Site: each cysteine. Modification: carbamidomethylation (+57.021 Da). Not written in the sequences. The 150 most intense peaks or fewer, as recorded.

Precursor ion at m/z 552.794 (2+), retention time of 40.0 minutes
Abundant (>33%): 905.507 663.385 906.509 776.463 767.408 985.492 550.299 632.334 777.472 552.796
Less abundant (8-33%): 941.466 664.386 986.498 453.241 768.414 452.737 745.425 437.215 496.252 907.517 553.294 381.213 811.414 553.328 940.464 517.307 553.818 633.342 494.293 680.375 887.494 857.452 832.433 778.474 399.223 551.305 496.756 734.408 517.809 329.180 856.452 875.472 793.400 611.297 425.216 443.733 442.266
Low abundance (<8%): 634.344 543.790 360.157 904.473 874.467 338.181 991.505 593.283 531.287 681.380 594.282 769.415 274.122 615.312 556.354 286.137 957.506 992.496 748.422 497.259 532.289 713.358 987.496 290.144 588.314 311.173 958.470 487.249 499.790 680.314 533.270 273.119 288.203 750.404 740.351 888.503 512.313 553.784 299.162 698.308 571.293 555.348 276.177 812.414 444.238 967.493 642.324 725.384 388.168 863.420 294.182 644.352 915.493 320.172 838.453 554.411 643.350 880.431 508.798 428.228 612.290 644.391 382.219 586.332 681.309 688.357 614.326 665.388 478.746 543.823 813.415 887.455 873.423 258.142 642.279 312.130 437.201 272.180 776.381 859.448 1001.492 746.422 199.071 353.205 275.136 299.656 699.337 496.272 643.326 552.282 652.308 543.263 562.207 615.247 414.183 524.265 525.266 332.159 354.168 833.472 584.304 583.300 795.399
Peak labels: 294.182 [y2], 312.130 [internal SHS], 320.172 [b3-H2O], 338.181 [b3], 381.213 [y3], 382.219 [y3+i], 425.216 [b4], 443.733 [y7-H2O^2], 444.238 [y7-H2O^2+i], 452.737 [y7^2], 453.241 [y7^2+i], 487.249 [y8-H2O^2], 494.293 [y4], 496.252 [y8^2], 496.756 [y8^2+i], 497.259 [y8^2+2i], 524.265 [internal HSWL], 543.790 [prec-H2O^2], 552.796 [prec^2], 553.294 [prec^2+i], 583.300 [a5], 593.283 [b5-H2O], 611.297 [b5], 680.375 [y5], 681.380 [y5+i], 767.408 [y6], 768.414 [y6+i], 769.415 [y6+2i], 793.400 [b7-H2O], 811.414 [b7], 812.414 [b7+i], 813.415 [b7+2i], 887.455 [y7-NH3], 904.473 [y7], 940.464 [b8-H2O], 958.470 [b8], 991.505 [y8]
Candidate peptides:
- LSHSWLSFK 99%
Modified residues: none
Calculated mass: 1103.5764 Da
Bond coverage: 8 of 8
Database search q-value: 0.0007
Precursor neutral mass: 1103.573 Da
Order not fixed by the main ion series: none

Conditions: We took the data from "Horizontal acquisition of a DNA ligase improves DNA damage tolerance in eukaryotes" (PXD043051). The sample was obtained from Adineta vaga. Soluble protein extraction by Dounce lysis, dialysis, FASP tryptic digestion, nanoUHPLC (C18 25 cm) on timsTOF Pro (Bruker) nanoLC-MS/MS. Experimental condition: material: whole animal soluble protein extract. Proteins were digested with trypsin. These spectra were measured on timsTOF Pro.